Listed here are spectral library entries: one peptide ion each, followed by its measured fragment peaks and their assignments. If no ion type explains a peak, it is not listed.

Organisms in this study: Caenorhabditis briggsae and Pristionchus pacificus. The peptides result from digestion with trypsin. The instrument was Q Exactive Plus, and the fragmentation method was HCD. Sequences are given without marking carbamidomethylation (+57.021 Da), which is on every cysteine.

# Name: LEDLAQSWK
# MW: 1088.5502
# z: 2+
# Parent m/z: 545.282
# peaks
- 84.0452 (4) (Imm-E-18)
- 84.0814 (6) (Imm-K-17)
- 86.0971 (100) (Imm-L/I)
- 101.0716 (3) (Imm-Q)
- 102.0556 (6) (Imm-E)
- 129.1023 (9) (y1-18)
- 130.0863 (3) (y1-17)
- 147.1128 (9) (y1)
- 159.0922 (3) (Imm-W)
- 185.1292 (2) (int. LA)
- 215.1393 (58) (a2)
- 243.1342 (29) (b2)
- 274.1187 (3) (int. SW)
- 333.1910 (5) (y2)
- 358.1603 (19) (b3)
- 420.2250 (12) (y3)
- 530.2691 (3) (y4-18)
- 548.2828 (5) (y4)
- 619.3204 (22) (y5)
- 732.4089 (8) (y6)
- 847.4310 (53) (y7)
- 976.4754 (18) (y8)
$$$$
Probability correct: 0.99

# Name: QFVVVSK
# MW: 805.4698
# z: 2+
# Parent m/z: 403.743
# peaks
- 60.0452 (5) (Imm-S)
- 72.0816 (100) (Imm-V)
- 84.0450 (9) (Imm-Q-17)
- 84.0815 (16) (Imm-K-17)
- 101.0715 (12) (a1)
- 120.0811 (12) (Imm-F)
- 129.1025 (24) (y1-18)
- 130.0866 (10) (y1-17)
- 147.1129 (28) (y1)
- 159.1132 (2) (int. VS-28)
- 171.1497 (7) (int. VV-28)
- 187.1084 (2) (int. VS)
- 199.1441 (8) (int. VV)
- 216.1346 (9) (y2-18)
- 217.1170 (2) (y2-17)
- 234.1450 (53) (y2)
- 248.1394 (12) (a2)
- 258.1241 (9) (b2-18)
- 259.1064 (6) (b2-17)
- 266.1790 (4) (y5^2)
- 276.1352 (3) (b2)
- 333.2133 (37) (y3)
- 357.1910 (6) (b3-18)
- 358.1762 (14) (b3-17)
- 394.7373 (99) (p-18^2)
- 432.2820 (35) (y4)
- 456.2592 (11) (b4-18)
- 457.2484 (6) (b4-17)
- 531.3526 (19) (y5)
- 555.3305 (5) (b5-18)
- 642.3629 (2) (b6-18)
- 678.4194 (3) (y6)
$$$$
Probability correct: 0.99

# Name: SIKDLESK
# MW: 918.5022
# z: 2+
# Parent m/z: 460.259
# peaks
- 84.0451 (4) (Imm-E-18)
- 84.0815 (59) (Imm-K-17)
- 86.0971 (54) (Imm-L/I)
- 88.0401 (3) (Imm-D)
- 101.1079 (6) (Imm-K)
- 102.0557 (6) (Imm-E)
- 129.1025 (100) (y1-18)
- 130.0865 (10) (y1-17)
- 147.1130 (24) (y1)
- 173.1288 (68) (a2)
- 183.1134 (8) (b2-18)
- 201.1236 (21) (b2)
- 216.1340 (7) (y2-18)
- 229.1186 (3) (int. DL)
- 234.1452 (29) (y2)
- 244.1298 (3) (int. KD)
- 351.6880 (7) (y6-17^2)
- 360.1996 (15) (y6^2)
- 416.7416 (5) (y7^2)
- 444.2469 (3) (b4)
- 486.2594 (3) (int. KDLE)
- 591.2971 (11) (y5)
- 686.3725 (4) (b6)
- 719.3939 (36) (y6)
$$$$
Probability correct: 0.99

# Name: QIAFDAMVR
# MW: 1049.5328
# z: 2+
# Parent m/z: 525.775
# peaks
- 84.0452 (7) (Imm-Q-17)
- 86.0971 (100) (Imm-L/I)
- 101.0715 (8) (a1)
- 120.0811 (63) (Imm-F)
- 157.1335 (8) (int. IA-28)
- 175.1194 (17) (y1)
- 185.1285 (5) (int. IA)
- 191.1183 (14) (int. AF-28)
- 214.1550 (55) (a2)
- 219.1131 (6) (int. AF)
- 224.1398 (16) (b2-18)
- 225.1230 (5) (b2-17)
- 242.1495 (11) (b2)
- 263.1025 (5) (int. FD)
- 274.1872 (4) (y2)
- 295.1770 (9) (b3-18)
- 296.1599 (13) (b3-17)
- 313.1899 (4) (b3)
- 334.1401 (9) (int. AFD)
- 369.6831 (4) (y6^2)
- 405.2276 (9) (y3)
- 476.2643 (32) (y4)
- 516.7686 (82) (p-18^2)
- 591.2918 (48) (y5)
- 738.3582 (31) (y6)
- 809.3983 (74) (y7)
- 922.4830 (5) (y8)
$$$$
Probability correct: 0.99

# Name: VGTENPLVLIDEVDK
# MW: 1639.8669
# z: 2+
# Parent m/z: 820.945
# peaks
- 129.1027 (10) (a2)
- 147.1130 (17) (y1)
- 258.1457 (16) (b3)
- 262.1408 (12) (y2)
- 369.1754 (9) (b4-18)
- 483.2213 (14) (b5-18)
- 484.2069 (14) (b5-17)
- 490.2506 (12) (y4)
- 501.2325 (16) (b5)
- 570.8280 (15) (y10^2)
- 605.2755 (19) (y5)
- 718.3637 (22) (y6)
- 811.9332 (25) (p-18^2)
- 831.4474 (54) (y7)
- 930.5162 (24) (y8)
- 1043.5973 (12) (y9)
- 1140.6526 (100) (y10)
- 1254.6898 (31) (y11)
$$$$
Probability correct: 0.99